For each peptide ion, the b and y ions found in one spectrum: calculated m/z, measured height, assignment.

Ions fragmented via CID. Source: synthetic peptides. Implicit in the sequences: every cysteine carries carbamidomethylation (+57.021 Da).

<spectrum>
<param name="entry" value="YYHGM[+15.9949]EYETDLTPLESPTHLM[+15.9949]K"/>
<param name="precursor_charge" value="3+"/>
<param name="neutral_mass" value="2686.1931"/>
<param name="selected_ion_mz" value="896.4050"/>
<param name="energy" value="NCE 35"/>
<mz>294.148 371.699 407.232 415.215 464.193 479.737 521.214 536.279 544.291 545.203 584.805 595.727 635.329 645.339 653.240 668.250 691.871 709.782 742.392 749.385 760.306 797.292 799.908 808.832 829.424 864.430 865.374 929.896 945.961 958.466 960.356 973.412 1010.483 1071.550 1072.462 1084.000 1089.398 1112.511 1140.991 1168.603 1181.041 1190.446 1197.533 1269.651 1271.051 1305.473 1382.735 1418.557 1519.605 1858.784</mz>
<intensity>30 20 40 30 30 30 10 30 40 40 539 20 130 30 190 50 30 110 220 30 340 50 60 40 260 110 120 20 30 200 60 30 10 60 40 30 70 210 50 999 120 50 80 100 120 120 30 120 250 10</intensity>
<ion>"y2" "y6 2+" "y3" "y7 2+" "b3" "y8 2+" "b4" "y9 2+" "y4" "b8 2+" "y10 2+" "b9 2+" "y11 2+" "y5" "b10 2+" "b5" "y12 2+" "b11 2+" "y6" "y13 2+" "b12 2+" "b6" "y14 2+" "b13 2+" "y7" "y15 2+" "b14 2+" "b15 2+" "y16 2+" "y8" "b7" "b16 2+" "y17 2+" "y9" "b18 2+" "y18 2+" "b8" "y19 2+" "b19 2+" "y10" "y20 2+" "b9" "b20 2+" "y11" "b21 2+" "b10" "y12" "b11" "b12" "b15"</ion>
</spectrum>

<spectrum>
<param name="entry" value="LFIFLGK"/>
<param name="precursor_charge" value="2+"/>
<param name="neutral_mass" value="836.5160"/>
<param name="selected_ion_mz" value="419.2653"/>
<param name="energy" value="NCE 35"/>
<mz>204.134 261.160 317.218 362.723 374.244 464.287 577.371 634.396 724.439</mz>
<intensity>10 360 20 10 50 150 999 10 90</intensity>
<ion>"y2" "b2" "y3" "y6 2+" "b3" "y4" "y5" "b5" "y6"</ion>
</spectrum>

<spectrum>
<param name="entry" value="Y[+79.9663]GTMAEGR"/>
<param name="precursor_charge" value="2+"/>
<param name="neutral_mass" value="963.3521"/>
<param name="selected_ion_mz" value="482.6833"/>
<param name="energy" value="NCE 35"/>
<mz>175.119 216.614 232.140 301.058 332.658 361.183 402.106 432.220 533.147 563.261 604.184 664.308 721.330 733.226 790.248</mz>
<intensity>170 270 340 350 60 999 420 869 200 390 250 160 80 160 100</intensity>
<ion>"y1" "y4 2+" "y2" "b2" "y6 2+" "y3" "b3" "y4" "b4" "y5" "b5" "y6" "y7" "b6" "b7"</ion>
</spectrum>

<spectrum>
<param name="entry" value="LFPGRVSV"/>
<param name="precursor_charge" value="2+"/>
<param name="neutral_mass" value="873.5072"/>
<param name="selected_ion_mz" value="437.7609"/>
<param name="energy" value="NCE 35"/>
<mz>261.160 307.685 379.221 614.362</mz>
<intensity>250 999 10 529</intensity>
<ion>"b2" "y6 2+" "b7 2+" "y6"</ion>
</spectrum>